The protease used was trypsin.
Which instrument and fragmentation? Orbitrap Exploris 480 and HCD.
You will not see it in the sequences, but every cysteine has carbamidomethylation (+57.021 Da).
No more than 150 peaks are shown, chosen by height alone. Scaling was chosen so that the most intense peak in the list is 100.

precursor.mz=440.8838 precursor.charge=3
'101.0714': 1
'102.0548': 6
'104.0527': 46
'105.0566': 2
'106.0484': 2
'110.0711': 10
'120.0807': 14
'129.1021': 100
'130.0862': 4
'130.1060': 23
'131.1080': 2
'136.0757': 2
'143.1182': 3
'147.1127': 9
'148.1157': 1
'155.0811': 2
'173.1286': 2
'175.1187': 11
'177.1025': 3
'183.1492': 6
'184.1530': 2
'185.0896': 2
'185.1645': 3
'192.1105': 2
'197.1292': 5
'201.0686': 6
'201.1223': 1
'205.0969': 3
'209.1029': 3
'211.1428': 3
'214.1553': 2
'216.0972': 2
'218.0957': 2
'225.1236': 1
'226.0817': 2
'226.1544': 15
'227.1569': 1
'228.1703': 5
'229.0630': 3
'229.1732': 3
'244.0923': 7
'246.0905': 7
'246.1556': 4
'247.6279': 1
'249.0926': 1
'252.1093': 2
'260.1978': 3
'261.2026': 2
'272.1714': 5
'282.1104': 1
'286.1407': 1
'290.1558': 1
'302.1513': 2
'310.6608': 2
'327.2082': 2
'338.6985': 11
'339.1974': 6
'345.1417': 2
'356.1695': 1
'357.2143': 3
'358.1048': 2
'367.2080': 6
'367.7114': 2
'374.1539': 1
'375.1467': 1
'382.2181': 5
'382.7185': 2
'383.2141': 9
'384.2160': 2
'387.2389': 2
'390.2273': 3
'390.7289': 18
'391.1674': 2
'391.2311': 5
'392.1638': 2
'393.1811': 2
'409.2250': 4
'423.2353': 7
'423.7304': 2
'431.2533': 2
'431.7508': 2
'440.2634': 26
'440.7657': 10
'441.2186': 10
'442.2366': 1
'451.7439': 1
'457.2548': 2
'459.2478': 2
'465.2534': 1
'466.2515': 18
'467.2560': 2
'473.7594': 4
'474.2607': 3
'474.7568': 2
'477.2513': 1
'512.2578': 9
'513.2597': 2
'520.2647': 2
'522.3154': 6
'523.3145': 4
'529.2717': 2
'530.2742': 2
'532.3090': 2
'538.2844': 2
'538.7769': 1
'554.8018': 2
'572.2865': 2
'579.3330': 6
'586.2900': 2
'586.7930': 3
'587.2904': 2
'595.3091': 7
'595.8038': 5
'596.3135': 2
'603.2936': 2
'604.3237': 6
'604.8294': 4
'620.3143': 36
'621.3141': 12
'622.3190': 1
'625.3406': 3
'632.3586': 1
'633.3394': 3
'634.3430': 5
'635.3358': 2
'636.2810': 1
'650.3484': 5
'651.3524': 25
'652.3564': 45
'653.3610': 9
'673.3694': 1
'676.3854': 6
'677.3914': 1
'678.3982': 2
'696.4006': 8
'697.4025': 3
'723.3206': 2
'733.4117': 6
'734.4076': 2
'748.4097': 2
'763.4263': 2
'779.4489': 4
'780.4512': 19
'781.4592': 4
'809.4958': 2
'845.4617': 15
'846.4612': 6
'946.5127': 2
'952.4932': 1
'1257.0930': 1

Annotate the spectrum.
175.12 y1 +R, 620.31 y5, 310.66 y5^2, 748.41 y6 +K, 845.46 y7 +P, 423.24 y7^2, 946.51 y8 +T, 473.76 y8^2, 538.28 y9^2 +E, 246.09 b2 +MN, 603.29 y5-NH3, 302.15 y5-NH3^2, 529.27 y9-H2O^2, 586.79 y10-NH3^2, 229.06 b2-NH3, 358.10 b3-NH3, 218.10 a2, 345.14 int. NET, 102.05 imm(E), 104.05 imm(M), 120.08 imm(F), 105.06 imm(M)+i, 474.26 y8^2+i, 587.29 y10-NH3^2+i, 621.31 y5+i, 622.32 y5+2i, 846.46 y7+i

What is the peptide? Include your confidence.
  MNETPKPNSFR: high, 99%
Probably mixed in: FGPIGHPR, 2+, precursor 440.74. Ions: 205.10 b2, 272.17 y2, 466.25 y4, 579.33 y5, 676.39 y6, 733.41 y7